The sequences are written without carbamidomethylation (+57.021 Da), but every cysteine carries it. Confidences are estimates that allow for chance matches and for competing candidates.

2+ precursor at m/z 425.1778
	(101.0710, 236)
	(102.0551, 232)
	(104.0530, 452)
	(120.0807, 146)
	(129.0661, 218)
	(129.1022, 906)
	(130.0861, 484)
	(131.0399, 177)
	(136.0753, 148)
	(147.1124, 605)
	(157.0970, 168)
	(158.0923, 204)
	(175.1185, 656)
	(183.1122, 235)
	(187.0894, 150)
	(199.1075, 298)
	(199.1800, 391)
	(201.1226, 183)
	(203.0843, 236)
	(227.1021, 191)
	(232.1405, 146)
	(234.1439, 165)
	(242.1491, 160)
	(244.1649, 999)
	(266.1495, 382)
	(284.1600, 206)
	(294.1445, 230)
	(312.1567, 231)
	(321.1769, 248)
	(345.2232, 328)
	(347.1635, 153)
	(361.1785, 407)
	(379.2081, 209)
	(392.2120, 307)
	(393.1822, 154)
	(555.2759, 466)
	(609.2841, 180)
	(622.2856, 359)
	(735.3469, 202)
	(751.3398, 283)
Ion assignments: 147.11 is y1 +K; 234.14 is y2 +S; 321.18 is y3 +S; 392.21 is y4 +A; 555.28 is y5 +Y; 129.10 is y1-H2O; 130.09 is y1-NH3; 104.05 is M immonium; 136.08 is Y immonium
Best candidate: M(+15.99)M(+15.99)YASSK (99%)
Molecular formula: C34H56N8O13S2 | Cleavages seen: 5 of 6 | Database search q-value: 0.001 | Observed mass: 848.341 Da | Order not fixed by the main ion series: none

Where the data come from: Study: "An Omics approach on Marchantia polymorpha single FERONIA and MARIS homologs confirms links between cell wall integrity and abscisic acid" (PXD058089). The sample derives from Marchantia polymorpha. Conditions of this sample: run type: fraction series; material: thallus with rhizoids; pooled conditions: Tak-1, Tak-2, Mpfer-1, Mpmri-1; extract: strong cation exchange fractionation; fraction: SCX fraction 5. The sample was digested using trypsin. Recorded with HCD fragmentation (instrument: Q Exactive Plus).